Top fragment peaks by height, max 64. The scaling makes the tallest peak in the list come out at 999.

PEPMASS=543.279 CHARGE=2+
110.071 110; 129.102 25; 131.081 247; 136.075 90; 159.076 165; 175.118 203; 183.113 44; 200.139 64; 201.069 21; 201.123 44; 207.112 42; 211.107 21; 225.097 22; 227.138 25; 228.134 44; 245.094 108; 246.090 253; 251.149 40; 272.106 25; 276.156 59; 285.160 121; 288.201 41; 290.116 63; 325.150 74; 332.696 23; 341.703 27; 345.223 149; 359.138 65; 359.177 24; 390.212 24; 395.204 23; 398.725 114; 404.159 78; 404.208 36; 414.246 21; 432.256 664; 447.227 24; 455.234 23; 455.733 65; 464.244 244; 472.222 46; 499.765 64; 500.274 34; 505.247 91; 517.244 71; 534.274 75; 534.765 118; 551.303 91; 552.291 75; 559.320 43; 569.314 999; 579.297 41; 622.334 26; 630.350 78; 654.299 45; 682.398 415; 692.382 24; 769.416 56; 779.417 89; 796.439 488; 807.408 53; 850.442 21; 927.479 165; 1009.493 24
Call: SAMNLHSGLR
Match confidence: confident, 99%
Mods: none | Formula: C44H76N16O14S | Residues whose order the peaks leave open: none
Annotated peaks:
110.071 110 "imm(H)"; 129.102 25 "unassigned"; 131.081 247 "a2"; 136.075 90 "unassigned"; 159.076 165 "b2"; 175.118 203 "y1"; 183.113 44 "unassigned"; 200.139 64 "int. NL-CO"; 201.069 21 "unassigned"; 201.123 44 "unassigned"; 207.112 42 "unassigned"; 211.107 21 "unassigned"; 225.097 22 "int. HS"; 227.138 25 "unassigned"; 228.134 44 "int. NL"; 245.094 108 "unassigned"; 246.090 253 "int. MN"; 251.149 40 "int. LH"; 272.106 25 "b3-H2O"; 276.156 59 "y5-H2O++"; 285.160 121 "y5++"; 288.201 41 "y2"; 290.116 63 "b3"; 325.150 74 "unassigned"; 332.696 23 "y6-H2O++"; 341.703 27 "y6++"; 345.223 149 "y3"; 359.138 65 "unassigned"; 359.177 24 "int. MNL"; 390.212 24 "y7-NH3++"; 395.204 23 "int. LHSG"; 398.725 114 "y7++"; 404.159 78 "b4"; 404.208 36 "unassigned"; 414.246 21 "y4-H2O"; 432.256 664 "y4"; 447.227 24 "unassigned"; 455.234 23 "y8-H2O++"; 455.733 65 "y8-NH3++"; 464.244 244 "y8++"; 472.222 46 "unassigned"; 499.765 64 "y9++"; 500.274 34 "unassigned"; 505.247 91 "unassigned"; 517.244 71 "b5"; 534.274 75 "parent-H2O++"; 534.765 118 "parent-NH3++"; 551.303 91 "y5-H2O"; 552.291 75 "y5-NH3"; 559.320 43 "unassigned"; 569.314 999 "y5"; 579.297 41 "unassigned"; 622.334 26 "unassigned"; 630.350 78 "unassigned"; 654.299 45 "b6"; 682.398 415 "y6"; 692.382 24 "unassigned"; 769.416 56 "unassigned"; 779.417 89 "y7-NH3"; 796.439 488 "y7"; 807.408 53 "unassigned"; 850.442 21 "unassigned"; 927.479 165 "y8"; 1009.493 24 "unassigned"

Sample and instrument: The biological source of the sample is Homo sapiens. The method of fragmentation was HCD.